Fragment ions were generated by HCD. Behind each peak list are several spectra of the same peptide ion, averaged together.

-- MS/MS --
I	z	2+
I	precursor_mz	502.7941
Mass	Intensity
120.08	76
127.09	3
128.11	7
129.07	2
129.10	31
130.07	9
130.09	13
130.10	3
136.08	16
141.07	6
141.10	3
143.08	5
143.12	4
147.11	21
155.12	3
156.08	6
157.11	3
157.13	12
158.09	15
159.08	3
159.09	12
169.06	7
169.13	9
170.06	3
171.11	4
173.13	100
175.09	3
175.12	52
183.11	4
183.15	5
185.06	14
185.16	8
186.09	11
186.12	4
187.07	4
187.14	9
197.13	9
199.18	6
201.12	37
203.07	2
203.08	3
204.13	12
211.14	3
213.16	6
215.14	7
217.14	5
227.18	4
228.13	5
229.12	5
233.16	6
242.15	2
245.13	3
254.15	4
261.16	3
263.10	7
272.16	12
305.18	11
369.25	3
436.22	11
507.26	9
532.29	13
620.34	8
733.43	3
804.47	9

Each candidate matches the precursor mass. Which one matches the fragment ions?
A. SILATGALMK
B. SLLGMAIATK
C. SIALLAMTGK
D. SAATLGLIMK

Option C, SIALLAMTGK. Counting the matched b and y ions gives 4 for A, 3 for B, 10 for C and 2 for D.

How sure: 99%
Fragment ions:
129.10	y1-H2O
130.09	y1-NH3
147.11	y1
173.13	a2
183.11	b2-H2O
186.12	y2-H2O
201.12	b2
204.13	y2
245.13	y5-H2O^2
254.15	b3-H2O
272.16	b3
305.18	y3
369.25	internal ALLA
436.22	y4
507.26	y5
620.34	y6
733.43	y7
804.47	y8